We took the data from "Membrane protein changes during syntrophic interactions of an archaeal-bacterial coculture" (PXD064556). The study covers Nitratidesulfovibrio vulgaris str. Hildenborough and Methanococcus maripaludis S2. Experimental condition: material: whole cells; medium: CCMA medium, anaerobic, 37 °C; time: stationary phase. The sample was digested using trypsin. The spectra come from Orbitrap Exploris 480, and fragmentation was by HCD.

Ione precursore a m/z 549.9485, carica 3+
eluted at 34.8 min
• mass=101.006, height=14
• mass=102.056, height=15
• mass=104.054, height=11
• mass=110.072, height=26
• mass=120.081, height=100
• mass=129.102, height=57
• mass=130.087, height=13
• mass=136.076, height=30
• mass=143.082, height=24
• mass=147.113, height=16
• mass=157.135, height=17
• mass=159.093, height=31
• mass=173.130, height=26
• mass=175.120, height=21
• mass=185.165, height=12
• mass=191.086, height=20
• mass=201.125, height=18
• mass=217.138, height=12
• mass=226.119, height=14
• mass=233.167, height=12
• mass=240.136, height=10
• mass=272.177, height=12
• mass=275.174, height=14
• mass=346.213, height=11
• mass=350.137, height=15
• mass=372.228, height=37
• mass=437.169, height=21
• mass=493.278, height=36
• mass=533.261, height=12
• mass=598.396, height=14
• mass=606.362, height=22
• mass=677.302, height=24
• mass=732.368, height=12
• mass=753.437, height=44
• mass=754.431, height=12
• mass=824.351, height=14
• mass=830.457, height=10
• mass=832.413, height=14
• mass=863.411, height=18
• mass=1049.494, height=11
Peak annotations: 120.08 is imm. F, 129.10 is y1-H2O, 753.44 is y6, 493.28 is y4, 677.30 is b6, 606.36 is y5, 191.09 is a2, 147.11 is y1, 824.35 is b7, 275.17 is y2, 130.09 is y1-NH3, 346.21 is y3, 104.05 is imm. M
Peptide: SMDKTNFAFLFAQK
Probability correct: 99%
Not ruled out: none in contention
Backbone bonds with an ion: 8 of 13
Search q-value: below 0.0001
Measured neutral mass: 1646.824 Da
Residues the ladder does not order: S1-N6